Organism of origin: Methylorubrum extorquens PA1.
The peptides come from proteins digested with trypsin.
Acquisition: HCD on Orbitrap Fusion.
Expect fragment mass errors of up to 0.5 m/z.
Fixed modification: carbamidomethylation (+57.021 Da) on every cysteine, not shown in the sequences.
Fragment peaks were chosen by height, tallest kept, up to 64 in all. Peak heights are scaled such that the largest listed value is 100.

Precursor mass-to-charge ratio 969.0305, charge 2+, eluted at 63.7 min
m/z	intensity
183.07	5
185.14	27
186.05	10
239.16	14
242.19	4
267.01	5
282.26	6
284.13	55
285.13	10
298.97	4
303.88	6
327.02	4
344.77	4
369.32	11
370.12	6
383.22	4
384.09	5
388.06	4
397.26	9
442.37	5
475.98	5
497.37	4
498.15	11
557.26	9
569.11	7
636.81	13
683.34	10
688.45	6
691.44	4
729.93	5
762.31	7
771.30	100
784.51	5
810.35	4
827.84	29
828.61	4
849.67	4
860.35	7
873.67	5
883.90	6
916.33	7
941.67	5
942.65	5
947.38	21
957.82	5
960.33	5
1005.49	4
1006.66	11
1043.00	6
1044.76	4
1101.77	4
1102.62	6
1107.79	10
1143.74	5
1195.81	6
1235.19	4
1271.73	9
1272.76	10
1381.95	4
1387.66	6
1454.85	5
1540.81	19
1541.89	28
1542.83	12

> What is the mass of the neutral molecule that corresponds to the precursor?
M = (m/z − 1.00728) × 2 = 1936.046 Da.

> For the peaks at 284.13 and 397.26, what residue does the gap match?
Subtraction gives 113.13, which matches the residue mass of leucine or isoleucine (L/I) (113.08).

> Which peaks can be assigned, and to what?
y15++ (771.30); b3 (284.13); y16++ (827.84); b2 (185.14); y15 (1540.81); y12++ (636.81); a4 (369.32); b4 (397.26); y12 (1271.73); y5 (557.26); y8 (916.33); y6 (688.45)

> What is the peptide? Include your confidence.
1. IAVIPGDGIGKEVMPEGVR - 99%

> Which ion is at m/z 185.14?
The peak at m/z 185.14 comes from b2, that is, the first 2 residues (IA), charge 1+.